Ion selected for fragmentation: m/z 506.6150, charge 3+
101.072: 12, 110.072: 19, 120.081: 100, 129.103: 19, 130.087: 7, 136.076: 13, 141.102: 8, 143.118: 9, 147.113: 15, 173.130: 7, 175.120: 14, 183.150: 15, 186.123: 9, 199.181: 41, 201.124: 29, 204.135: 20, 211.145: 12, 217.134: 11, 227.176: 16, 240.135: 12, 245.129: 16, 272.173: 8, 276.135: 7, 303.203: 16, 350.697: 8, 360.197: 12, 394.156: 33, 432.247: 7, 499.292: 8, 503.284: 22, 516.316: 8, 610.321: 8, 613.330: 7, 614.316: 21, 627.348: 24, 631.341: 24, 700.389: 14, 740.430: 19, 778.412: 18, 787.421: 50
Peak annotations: y1 +K at 147.113, y2 +G at 204.135, y3 +V at 303.203, y4 +E at 432.247, y5 +A at 503.284, y6 +Q at 631.341, y7 +F at 778.412, b4 at 499.292, b5 +Q at 627.348, b6 +L at 740.430, y1-H2O at 129.103, y1-NH3 at 130.087, y2-H2O at 186.123, y6-H2O at 613.330, y6-NH3 at 614.316, b2-NH3 at 240.135, b5-NH3 at 610.321, int. FQ at 276.135, imm Q at 101.072, imm F at 120.081
Peptide call: AK(+57.02)LEQLFQAEVGK [possible, 50%]; (+57.02)-AKLEQLFQAEVGK [unlikely, 20%]; something unlisted [unlikely, 30%]
The site of the modification is ambiguous.

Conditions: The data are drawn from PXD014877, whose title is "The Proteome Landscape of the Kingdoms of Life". Conditions of this sample: organism: Gallus gallus; fraction: high-pH fraction 7. The enzyme used for digestion was trypsin. These are HCD spectra acquired on Q Exactive.